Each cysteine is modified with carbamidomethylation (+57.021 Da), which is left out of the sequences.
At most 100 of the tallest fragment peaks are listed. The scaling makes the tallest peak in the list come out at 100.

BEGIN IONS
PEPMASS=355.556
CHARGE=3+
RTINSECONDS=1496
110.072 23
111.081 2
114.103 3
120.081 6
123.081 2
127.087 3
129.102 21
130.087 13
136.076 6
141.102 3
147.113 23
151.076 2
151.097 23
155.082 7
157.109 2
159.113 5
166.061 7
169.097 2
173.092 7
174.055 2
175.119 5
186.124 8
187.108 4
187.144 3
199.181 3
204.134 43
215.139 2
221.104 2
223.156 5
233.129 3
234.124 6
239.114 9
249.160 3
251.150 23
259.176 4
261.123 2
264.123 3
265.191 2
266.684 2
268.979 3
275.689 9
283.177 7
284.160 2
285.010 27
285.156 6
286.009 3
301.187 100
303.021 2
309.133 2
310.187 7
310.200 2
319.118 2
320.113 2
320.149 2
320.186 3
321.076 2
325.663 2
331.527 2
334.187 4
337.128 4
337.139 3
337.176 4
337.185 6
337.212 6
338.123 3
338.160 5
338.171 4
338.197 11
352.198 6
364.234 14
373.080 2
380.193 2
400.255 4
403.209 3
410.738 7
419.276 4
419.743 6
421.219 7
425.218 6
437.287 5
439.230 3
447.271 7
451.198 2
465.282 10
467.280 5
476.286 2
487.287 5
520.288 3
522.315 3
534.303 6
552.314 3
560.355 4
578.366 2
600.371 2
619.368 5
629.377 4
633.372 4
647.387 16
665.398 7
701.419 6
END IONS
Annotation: y1 +K = 147.113, y2 +G = 204.134, y3 +P = 301.187, y3^2 = 151.097, y4 +V = 400.255, y5 +S = 487.287, y6 +I = 600.371, y7 +T = 701.419, y8^2 +H = 419.743, y9^2 +L = 476.286, b3 +ILH = 364.234, b4 +T = 465.282, b5 +I = 578.366, b6 +S = 665.398, y1-H2O = 129.102, y1-NH3 = 130.087, y2-H2O = 186.124, y2-NH3 = 187.108, y3-H2O = 283.177, y3-NH3 = 284.160, y8-H2O^2 = 410.738, y9-H2O^2 = 467.280, b4-H2O = 447.271, b5-H2O = 560.355, b6-H2O = 647.387, a2 = 199.181, a4 = 437.287, int. PG-CO = 127.087, int. PG = 155.082, int. TI-CO = 187.144, int. TI = 215.139, int. HT-H2O = 221.104, int. LH-CO = 223.156, int. HT = 239.114, int. LH = 251.150, int. LHT-H2O = 334.187, int. LHT = 352.198, int. HTIS = 439.230, imm(H) = 110.072
Shortlist:
1. ILHTISVPGK (firm)
Mods: none
Chemical formula: C49H85N13O13
Bond coverage: 9 of 9
Order taken from the database: none

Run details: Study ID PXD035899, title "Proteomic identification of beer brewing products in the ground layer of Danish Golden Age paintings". The proteins had been digested by trypsin. Instrument: Q Exactive HF; fragmentation: HCD.